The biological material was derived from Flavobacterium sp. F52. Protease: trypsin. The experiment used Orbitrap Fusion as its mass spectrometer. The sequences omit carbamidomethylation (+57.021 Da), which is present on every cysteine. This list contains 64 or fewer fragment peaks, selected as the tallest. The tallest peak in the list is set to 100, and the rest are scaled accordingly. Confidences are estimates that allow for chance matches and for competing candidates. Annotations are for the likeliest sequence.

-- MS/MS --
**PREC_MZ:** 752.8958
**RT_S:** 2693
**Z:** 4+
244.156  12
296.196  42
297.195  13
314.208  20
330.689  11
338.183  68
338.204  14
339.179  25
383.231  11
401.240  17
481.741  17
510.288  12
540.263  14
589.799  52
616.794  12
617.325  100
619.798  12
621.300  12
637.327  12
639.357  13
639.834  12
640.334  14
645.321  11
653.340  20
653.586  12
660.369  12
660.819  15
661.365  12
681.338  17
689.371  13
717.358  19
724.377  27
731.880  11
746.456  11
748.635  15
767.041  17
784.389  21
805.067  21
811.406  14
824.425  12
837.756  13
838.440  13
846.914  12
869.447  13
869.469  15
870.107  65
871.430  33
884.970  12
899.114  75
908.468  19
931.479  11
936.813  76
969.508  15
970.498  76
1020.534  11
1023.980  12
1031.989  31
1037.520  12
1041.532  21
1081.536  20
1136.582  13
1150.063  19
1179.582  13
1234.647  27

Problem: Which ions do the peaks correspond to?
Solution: 338.183 is y2, 637.327 is y5, 784.389 is y6, 871.430 is y7, 970.498 is y8, 1041.532 is y9, 589.799 is y10^2+, 724.377 is y13^2+, 824.425 is y15^2+, 1031.989 is y19^2+, 1081.536 is y20^2+, 1150.063 is y21^2+, 767.041 is y21^3+, 837.756 is y23^3+, 870.107 is y24^3+, 899.114 is y25^3+, 936.813 is y26^3+, 314.208 is b3, 401.240 is b4, 296.196 is b3-H2O, 383.231 is b4-H2O, 748.635 is p-NH3^4+

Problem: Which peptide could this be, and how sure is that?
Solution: VTLSPVLHVNADDAEAVVHAVSFALDYR
Conf.: fairly high, 90%
Competing matches: -

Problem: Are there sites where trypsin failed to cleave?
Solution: Zero.

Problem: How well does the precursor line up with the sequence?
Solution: Compared with the calculated m/z (752.8924), the error amounts to +4.6 ppm.

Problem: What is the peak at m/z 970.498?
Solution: For m/z 970.498, the assignment is y8: the last 8 residues (VSFALDYR), charge 1+.